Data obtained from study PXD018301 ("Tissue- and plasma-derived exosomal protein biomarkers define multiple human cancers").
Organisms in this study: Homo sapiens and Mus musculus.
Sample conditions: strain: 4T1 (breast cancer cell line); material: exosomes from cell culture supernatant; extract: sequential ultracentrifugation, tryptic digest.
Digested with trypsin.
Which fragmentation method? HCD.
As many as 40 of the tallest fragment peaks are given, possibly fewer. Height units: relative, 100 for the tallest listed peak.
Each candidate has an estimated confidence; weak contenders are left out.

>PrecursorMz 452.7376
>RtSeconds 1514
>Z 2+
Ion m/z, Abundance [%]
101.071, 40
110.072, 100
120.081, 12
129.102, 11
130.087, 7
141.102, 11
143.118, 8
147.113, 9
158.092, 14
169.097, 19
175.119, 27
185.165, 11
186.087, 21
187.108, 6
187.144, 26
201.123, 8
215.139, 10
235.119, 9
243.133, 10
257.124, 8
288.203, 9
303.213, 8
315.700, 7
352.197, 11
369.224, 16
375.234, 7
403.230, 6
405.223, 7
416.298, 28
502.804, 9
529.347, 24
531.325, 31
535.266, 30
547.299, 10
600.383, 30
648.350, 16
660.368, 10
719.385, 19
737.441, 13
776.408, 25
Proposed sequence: (+57.02)-AGALC(+57.02)LSR - 85%
Modified residues: carbamidomethylation on the N-terminus and carbamidomethylation on C5; Formula: C36H65N13O12S; Precursor mass error: +1.1 ppm; Matched intensity: 32%; Cleavages seen: 6 of 7; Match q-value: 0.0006; Neutral mass: 903.461 Da
Matched peaks: a(1) 101.071; y(4) 535.266; y(1) 175.119; y(7) 776.408; b(2) 186.087; y(6) 719.385; y(5) 648.350; a(2) 158.092; b(4)-18 352.197; b(3) 257.124; y(3) 375.234